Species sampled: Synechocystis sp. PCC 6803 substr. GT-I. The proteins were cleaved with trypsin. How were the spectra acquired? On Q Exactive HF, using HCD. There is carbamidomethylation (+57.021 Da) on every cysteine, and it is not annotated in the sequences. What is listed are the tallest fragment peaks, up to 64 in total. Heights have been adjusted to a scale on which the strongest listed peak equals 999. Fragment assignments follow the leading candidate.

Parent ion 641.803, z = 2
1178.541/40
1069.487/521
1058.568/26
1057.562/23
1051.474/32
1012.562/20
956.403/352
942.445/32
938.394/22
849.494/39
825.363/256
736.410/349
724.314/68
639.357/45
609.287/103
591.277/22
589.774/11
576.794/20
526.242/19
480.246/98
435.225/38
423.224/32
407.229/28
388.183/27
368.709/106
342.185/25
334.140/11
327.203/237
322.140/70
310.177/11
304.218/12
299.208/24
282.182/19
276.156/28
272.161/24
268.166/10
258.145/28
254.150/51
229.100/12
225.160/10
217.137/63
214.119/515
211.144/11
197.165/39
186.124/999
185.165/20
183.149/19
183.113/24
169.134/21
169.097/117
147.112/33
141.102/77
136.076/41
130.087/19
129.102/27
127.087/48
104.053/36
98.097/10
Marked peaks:
mz,ion
147.112,y1
276.156,y2
423.224,y3
480.246,y4
609.287,y5
724.314,y6
825.363,y7
956.403,y8
1069.487,y9
214.119,b2
327.203,b3
129.102,y1-H2O
130.087,y1-NH3
258.145,y2-H2O
591.277,y5-H2O
938.394,y8-H2O
1051.474,y9-H2O
526.242,y9-H2O++
310.177,b3-NH3
186.124,a2
299.208,a3
334.140,int EGF
104.053,Imm-M
Putative IDs:
1) NVLMTDEGFEK - confident
Mods: none | Elemental formula: C55H87N13O20S | Intensity explained: 70% | Bonds covered: 9 of 10 | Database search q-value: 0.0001 | Protein match: Protein translocase subunit SecA (secA, Q55709) | Protein positions: 263-273
Probably co-isolated: ISAYLPPGGPGVR, charge 2, m/z 642.36; its peaks: b3 272.161, b4 435.225, y7 639.357, y8 736.410, y9 849.494, y10 1012.562